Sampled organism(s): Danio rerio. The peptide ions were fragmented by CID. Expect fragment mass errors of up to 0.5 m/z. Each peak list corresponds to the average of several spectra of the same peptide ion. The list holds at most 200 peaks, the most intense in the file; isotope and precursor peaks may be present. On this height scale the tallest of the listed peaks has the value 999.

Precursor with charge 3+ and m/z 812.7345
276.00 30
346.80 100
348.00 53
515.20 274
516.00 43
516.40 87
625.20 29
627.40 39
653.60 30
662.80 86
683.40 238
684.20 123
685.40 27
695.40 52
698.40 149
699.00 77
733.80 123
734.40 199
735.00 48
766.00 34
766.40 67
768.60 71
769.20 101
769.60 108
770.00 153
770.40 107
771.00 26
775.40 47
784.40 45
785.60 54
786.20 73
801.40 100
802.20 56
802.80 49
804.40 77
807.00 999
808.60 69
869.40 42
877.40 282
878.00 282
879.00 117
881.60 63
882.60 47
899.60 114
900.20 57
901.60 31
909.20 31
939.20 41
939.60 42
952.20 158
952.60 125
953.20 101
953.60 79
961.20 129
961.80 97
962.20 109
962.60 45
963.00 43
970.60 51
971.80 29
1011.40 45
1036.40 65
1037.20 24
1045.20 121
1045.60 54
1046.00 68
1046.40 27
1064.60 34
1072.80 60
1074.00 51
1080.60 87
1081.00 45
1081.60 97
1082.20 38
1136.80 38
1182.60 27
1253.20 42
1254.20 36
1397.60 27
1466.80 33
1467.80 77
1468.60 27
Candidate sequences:
#1 PPPTSASTEAAATAAAAADTPAPAAEK (0.99)
PTMs: none; Matched intensity: 43%; Protein: Synaptic vesicle membrane protein VAT-1 homolog (vat1, Q8JFV8); Organism: Danio rerio
Ions assigned: y5 515.20, b14++ 627.40, b15++ 662.80, y7 683.40, b16++ 698.40, b17++ 733.80, y8-H2O 766.40, b18++ 769.60, y8 784.40, p-H2O+++ 807.00, b20++ 877.40, y9 899.60, y20++ 900.20, b10 939.60, b22-H2O++ or y10-H2O 952.60, b22++ 961.80, y10 970.60, b24++ 1045.60, b25++ 1081.00, b12 1081.60, b13 1182.60, b17 1466.80